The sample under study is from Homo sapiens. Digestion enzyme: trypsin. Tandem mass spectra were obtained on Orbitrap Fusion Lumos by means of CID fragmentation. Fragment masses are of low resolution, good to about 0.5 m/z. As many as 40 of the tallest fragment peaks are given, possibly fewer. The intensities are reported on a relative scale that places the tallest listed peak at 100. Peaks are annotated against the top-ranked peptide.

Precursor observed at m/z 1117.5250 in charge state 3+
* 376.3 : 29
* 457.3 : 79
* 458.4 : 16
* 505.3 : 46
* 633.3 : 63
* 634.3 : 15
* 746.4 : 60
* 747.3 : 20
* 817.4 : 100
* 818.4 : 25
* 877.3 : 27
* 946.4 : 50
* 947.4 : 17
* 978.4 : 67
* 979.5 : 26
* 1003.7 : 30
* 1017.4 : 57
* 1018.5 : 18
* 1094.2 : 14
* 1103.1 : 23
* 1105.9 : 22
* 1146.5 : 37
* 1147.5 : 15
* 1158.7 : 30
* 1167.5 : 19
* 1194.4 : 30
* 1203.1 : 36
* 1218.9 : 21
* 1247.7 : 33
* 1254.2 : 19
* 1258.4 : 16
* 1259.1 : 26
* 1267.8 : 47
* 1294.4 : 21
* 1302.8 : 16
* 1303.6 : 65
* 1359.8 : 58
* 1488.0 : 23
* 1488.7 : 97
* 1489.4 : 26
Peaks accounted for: {"376.3": "y1", "457.3": "b2", "458.4": "b2 iso1", "505.3": "y2", "633.3": "y3", "746.4": "y4", "747.3": "y4 iso1", "817.4": "y5", "818.4": "y5 iso1", "877.3": "b6", "946.4": "y6", "947.4": "y6 iso1", "1003.7": "b16-H3PO4^2", "1017.4": "y7", "1018.5": "y7 iso1", "1094.2": "b17-H2O^2", "1103.1": "b17^2", "1146.5": "y8", "1147.5": "y8 iso1", "1167.5": "b18^2", "1203.1": "b19^2", "1218.9": "b20-H3PO4^2", "1247.7": "y9", "1254.2": "b21-H3PO4^2", "1258.4": "b20-H2O^2", "1267.8": "b20^2", "1303.6": "b21^2", "1359.8": "b22^2", "1488.0": "b24^2"}
Call: (tmt)-VQPPPET(ph)PAEEEMETETEAEALQEK(tmt) (prob. 0.60) / (tmt)-VQPPPETPAEEEMET(ph)ETEAEALQEK(tmt) (prob. 0.25)
Protein: Proline-, glutamic acid- and leucine-rich protein 1 (PELP1, Q8IZL8) | Species: Homo sapiens | Precursor neutral mass: 3349.553 Da